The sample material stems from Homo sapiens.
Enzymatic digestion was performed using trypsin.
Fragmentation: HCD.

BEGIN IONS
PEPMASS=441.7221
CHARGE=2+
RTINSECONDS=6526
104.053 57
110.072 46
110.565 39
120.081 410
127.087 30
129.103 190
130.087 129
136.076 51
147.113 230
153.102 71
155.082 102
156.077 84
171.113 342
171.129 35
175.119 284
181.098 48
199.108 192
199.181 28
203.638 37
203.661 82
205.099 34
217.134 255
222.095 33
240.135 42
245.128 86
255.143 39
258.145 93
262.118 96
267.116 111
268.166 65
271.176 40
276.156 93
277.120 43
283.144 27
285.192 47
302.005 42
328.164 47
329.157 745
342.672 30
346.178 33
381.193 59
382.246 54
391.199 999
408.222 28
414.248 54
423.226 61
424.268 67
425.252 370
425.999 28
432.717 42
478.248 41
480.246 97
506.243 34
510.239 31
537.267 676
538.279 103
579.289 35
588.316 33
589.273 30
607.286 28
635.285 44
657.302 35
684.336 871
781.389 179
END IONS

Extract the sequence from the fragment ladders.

Taking the precursor at m/z 441.7221 with its charge of 2+, we get a neutral mass of 881.430 Da.

y series, reading in from the C-terminus, initial value water plus a proton (19.018):
y1 147.113: +128.095 = K
y2 276.156: +129.043 = E
y3 423.226: +147.070 = F
y4 480.246: +57.020 = G
y5 537.267: +57.021 = G
y6 684.336: +147.069 = F
y7 781.389: +97.053 = P
Spacing between the final y ion and MH+: 101.05 = T

b ladder from the N-terminus, baseline proton = 1.007:
b2 199.108: +198.101 = possibly P + T
b3 346.178: +147.070 = F
b(n) 607.286: +261.108 = possibly F + N
Between the last b ion and the whole peptide (MH+ - H2O): 257.14 = possibly E + K, or R + T

Peptide match TPFGGFEK; calc. mass 881.428 Da.

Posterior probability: 0.99
Interpreted peaks:
imm(F): 120.081
y1-H2O: 129.103
y1-NH3: 130.087
y1: 147.113
a2: 171.113
b2-H2O: 181.098
b2: 199.108
internal-FG: 205.099
internal-PF-CO: 217.134
internal-PF: 245.128
y2-H2O: 258.145
internal-FGG: 262.118
y2: 276.156
internal-FE: 277.120
b3-H2O: 328.164
y6^2: 342.672
b3: 346.178
y7^2: 391.199
y3: 423.226
p-H2O^2: 432.717
y4: 480.246
internal-PFGGF: 506.243
y5: 537.267
a6: 579.289
b6-H2O: 589.273
b6: 607.286
internal-PFGGFE: 635.285
y6: 684.336
y7: 781.389